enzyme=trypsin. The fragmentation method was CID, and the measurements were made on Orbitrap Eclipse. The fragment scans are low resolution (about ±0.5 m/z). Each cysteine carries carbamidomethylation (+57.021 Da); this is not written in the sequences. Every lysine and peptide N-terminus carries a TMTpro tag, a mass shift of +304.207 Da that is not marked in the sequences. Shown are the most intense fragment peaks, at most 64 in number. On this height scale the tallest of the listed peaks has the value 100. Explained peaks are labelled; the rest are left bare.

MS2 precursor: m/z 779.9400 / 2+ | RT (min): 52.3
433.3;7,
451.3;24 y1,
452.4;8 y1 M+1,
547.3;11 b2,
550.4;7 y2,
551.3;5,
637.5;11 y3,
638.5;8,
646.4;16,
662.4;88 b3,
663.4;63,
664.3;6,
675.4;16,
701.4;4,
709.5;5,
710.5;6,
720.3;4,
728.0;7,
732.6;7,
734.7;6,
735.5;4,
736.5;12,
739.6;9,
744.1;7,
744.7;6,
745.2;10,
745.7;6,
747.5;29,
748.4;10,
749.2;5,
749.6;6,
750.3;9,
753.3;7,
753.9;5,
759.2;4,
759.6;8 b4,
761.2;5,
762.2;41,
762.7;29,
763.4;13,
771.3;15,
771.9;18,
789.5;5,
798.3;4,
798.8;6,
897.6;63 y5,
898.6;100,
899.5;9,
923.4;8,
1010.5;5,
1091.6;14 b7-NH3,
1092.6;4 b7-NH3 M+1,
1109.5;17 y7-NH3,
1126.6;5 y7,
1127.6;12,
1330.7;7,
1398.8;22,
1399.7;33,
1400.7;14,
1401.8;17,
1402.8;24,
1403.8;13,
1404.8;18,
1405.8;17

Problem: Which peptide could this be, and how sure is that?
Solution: {"QNDPYSVK": 0.99}

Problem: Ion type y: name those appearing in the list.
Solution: y1, y2, y3, y5 and y7.

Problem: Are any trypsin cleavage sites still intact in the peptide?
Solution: No, none.

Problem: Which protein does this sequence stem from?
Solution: Multimodular transpeptidase-transglycosylase (KY5_4042c, A0A291QB82), residues 664 to 671.

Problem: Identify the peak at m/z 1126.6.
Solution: m/z 1126.6 is y7: the last 7 residues (NDPYSVK), charge 1+.